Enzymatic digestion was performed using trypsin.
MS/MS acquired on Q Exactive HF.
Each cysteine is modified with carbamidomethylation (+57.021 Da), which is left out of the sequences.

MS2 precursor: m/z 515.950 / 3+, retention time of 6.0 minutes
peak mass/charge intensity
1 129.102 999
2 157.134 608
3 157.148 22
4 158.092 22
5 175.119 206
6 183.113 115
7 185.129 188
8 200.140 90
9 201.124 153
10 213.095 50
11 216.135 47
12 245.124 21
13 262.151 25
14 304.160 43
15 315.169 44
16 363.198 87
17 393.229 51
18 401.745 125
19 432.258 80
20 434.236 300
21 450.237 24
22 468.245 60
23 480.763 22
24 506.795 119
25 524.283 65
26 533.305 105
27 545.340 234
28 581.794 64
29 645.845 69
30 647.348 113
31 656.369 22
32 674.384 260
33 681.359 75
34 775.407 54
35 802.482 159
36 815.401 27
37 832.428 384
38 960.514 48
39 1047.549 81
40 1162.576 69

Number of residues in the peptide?
15 residues.

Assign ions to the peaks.
mz,ion
175.119,y1
262.151,y2
363.198,y3
434.236,y4
533.305,y5
647.348,y6
775.407,y7
832.428,y8
960.514,y9
480.763,y9++
1047.549,y10
524.283,y10++
1162.576,y11
581.794,y11++
645.845,y12++
681.359,y13++
185.129,b2
158.092,y1-NH3
245.124,y2-NH3
315.169,y6-H2O++
815.401,y8-NH3
157.134,a2
200.140,int AK
216.135,int SK

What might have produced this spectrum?
AIAKDSKGQNVATSR
Confidence in the match: 0.99

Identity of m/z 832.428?
m/z 832.428 is assigned as y8, that is, the last 8 residues (GQNVATSR), charge 1+.

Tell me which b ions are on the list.
b2.

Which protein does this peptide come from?
DNA-directed RNA polymerase subunit beta' (rpoC, N0BDJ5, Hyphomicrobium denitrificans), residues 959 to 973.